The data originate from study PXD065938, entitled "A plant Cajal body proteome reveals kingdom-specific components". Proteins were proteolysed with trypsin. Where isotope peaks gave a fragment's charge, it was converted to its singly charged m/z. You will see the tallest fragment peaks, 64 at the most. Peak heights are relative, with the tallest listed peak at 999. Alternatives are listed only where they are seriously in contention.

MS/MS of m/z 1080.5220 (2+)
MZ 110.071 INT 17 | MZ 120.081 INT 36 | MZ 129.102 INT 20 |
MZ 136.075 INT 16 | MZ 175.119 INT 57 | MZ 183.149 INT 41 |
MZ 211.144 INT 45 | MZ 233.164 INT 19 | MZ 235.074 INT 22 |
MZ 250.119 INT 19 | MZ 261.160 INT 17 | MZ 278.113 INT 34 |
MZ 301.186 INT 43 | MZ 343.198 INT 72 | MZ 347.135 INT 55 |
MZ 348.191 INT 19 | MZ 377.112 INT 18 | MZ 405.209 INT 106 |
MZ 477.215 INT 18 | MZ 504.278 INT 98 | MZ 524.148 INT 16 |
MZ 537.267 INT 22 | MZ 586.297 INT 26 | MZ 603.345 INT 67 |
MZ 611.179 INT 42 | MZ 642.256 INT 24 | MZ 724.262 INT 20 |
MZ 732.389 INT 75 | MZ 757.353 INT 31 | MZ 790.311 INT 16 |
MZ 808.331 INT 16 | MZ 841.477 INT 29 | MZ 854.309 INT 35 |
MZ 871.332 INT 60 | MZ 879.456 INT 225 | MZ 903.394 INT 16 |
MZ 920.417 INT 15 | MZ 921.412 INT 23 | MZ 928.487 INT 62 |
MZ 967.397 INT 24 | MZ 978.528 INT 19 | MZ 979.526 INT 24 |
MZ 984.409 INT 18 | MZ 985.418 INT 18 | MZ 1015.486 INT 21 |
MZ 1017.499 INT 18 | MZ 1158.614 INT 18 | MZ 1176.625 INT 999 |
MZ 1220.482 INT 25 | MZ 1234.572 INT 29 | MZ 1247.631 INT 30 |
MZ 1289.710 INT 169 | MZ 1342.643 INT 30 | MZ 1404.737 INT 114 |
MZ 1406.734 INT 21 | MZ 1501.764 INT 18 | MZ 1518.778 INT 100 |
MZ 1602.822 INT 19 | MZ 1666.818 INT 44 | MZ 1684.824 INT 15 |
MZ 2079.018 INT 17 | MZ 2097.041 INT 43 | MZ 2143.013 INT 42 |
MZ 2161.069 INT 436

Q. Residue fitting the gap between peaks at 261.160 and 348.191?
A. The gap comes to 87.031. The residue that fits is serine (S), residue mass 87.032.

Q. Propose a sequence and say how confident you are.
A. LFSM[+15.9949]M[+15.9949]NDLPTVFEVVTER
Est. probability: 0.99
Alternatives: none found

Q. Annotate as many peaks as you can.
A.
imm(F)	120.081
y1	175.119
internal LP-CO	183.149
internal LP	211.144
a2	233.164
internal SM[+15.9949]	235.074
b2	261.160
b3	348.191
internal M[+15.9949]ND	377.112
y3	405.209
b4-H2O	477.215
y4	504.278
internal M[+15.9949]M[+15.9949]ND	524.148
y5	603.345
b5	642.256
y6	732.389
b7-NH3	854.309
b7	871.332
y7	879.456
b8-CH4SO	920.417
b8-NH3	967.397
y8	978.528
b8	984.409
b8+i	985.418
y10-H2O	1158.614
y10	1176.625
y11	1289.710
y12	1404.737
y13-NH3	1501.764
y13	1518.778

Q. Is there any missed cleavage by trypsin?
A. Zero missed sites.

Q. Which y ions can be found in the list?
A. y1, y3, y4, y5, y6, y7, y8, y10, y11, y12 and y13.

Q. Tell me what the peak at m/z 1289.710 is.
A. Identity of m/z 1289.710: y11 - the last 11 residues (LPTVFEVVTER), charge 1+.

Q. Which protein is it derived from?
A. PHD finger protein ALFIN-LIKE (LOC104245277, A0A1U7YK16, Nicotiana sylvestris), residues 120 to 137.